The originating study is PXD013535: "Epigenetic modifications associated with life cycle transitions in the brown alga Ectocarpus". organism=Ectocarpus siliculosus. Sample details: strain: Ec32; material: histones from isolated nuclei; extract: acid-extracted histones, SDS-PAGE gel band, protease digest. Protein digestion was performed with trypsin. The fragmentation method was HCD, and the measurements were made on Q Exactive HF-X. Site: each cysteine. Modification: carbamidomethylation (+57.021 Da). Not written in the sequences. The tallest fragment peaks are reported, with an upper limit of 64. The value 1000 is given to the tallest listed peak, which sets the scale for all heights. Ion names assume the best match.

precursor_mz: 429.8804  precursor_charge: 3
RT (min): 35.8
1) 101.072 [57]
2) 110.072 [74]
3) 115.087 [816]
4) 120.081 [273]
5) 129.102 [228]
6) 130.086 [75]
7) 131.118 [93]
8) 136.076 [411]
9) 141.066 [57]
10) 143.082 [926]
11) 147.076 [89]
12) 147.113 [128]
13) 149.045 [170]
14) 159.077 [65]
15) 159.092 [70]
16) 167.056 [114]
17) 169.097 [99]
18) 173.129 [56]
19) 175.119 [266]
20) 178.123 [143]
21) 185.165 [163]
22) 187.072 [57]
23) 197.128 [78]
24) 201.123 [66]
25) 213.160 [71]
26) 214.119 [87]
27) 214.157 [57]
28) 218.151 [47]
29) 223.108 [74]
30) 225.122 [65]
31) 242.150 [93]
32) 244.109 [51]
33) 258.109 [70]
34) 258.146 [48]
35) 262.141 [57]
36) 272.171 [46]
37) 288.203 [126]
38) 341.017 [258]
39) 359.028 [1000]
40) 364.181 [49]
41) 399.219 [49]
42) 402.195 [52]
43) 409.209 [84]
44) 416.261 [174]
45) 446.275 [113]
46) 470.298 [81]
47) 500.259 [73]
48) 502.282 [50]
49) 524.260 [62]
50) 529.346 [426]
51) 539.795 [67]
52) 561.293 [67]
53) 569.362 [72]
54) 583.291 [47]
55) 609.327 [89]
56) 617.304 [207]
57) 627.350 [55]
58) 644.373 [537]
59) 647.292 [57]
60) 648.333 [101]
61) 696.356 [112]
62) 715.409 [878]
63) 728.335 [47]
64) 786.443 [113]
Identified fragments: 175.119: y1 +R, 500.259: y4 +TSH, 647.292: y5 +M[Oxidation], 402.195: y7²⁺ +GV, 242.150: b2 +QL, 583.291: y5-CH4SO, 225.122: b2-NH3, 524.260: b5-H2O, 101.072: a1, 214.157: a2, 110.072: immonium H, 159.092: immonium W
Proposed sequence: QLGWGVM[Oxidation]TSHR, good
Modifications: oxidation on M7
Precursor error: +0.3 ppm
Explained intensity: 9%
Backbone bonds with an ion: 5 of 10
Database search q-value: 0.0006
Order taken from the database: Q1-L2, G3-W4, G5-V6, T8-H10
Apparently also in the isolation window: AAADLQLR (2+), giving 143.082: b2, 214.119: b3, 288.203: y2, 416.261: y3, 529.346: y4, 644.373: y5, 715.409: y6, 786.443: y7